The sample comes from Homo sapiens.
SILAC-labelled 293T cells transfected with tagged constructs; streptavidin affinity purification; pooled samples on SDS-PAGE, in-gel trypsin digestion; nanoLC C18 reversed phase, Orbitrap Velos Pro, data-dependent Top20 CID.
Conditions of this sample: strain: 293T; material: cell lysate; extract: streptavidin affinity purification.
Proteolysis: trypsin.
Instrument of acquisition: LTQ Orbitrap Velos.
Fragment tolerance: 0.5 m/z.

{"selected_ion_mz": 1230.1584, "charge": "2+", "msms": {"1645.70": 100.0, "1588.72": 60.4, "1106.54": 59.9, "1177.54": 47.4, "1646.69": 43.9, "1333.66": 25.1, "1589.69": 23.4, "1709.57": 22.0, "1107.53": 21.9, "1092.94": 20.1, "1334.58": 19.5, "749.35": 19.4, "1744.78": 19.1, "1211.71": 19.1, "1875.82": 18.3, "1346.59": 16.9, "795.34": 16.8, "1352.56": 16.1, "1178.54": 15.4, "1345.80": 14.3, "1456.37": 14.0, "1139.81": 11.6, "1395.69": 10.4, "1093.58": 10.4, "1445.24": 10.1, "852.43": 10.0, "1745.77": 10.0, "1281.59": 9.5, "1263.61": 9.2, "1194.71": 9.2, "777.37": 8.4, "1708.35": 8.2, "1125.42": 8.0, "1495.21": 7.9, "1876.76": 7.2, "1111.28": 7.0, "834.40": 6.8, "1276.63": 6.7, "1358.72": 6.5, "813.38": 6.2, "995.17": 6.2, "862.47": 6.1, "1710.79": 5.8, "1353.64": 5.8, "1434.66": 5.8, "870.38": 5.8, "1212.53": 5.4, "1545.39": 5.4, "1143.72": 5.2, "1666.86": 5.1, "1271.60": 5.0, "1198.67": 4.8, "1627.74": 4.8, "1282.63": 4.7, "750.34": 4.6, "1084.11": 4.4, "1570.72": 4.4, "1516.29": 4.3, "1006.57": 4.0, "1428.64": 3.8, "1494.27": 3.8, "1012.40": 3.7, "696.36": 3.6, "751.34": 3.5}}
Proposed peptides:
#1 ATTPVIMVGPGTGVAPFIGFIQER isolated at M+1: fairly high
Theoretical neutral mass: 2457.3090 Da
Matched intensity: 70%
Cleavages seen: 13 of 23
Species: Homo sapiens
Precursor neutral mass: 2458.302 Da (M+1 peak)
Order not shown by the fragments: A1-T2, P4-I6, P10-G11, P16-F17, G19-R24
Assignments: 696.36: b7-H2O, 749.35: y6, 750.34: y6 13C, 795.34: b8-H2O, 813.38: b8, 852.43: b9-H2O, 862.47: y7, 870.38: b9, 1092.94: y21^2, 1106.54: y9, 1107.53: y9 13C, 1125.42: b12, 1143.72: y22^2, 1177.54: y10, 1178.54: y10 13C, 1263.61: b14-H2O, 1276.63: y11, 1281.59: b14, 1282.63: b14 13C, 1333.66: y12, 1352.56: b15, 1353.64: b15 13C, 1434.66: y13, 1570.72: y15-H2O, 1588.72: y15, 1589.69: y15 13C, 1627.74: y16-H2O, 1645.70: y16, 1646.69: y16 13C, 1744.78: y17, 1745.77: y17 13C, 1875.82: y18, 1876.76: y18 13C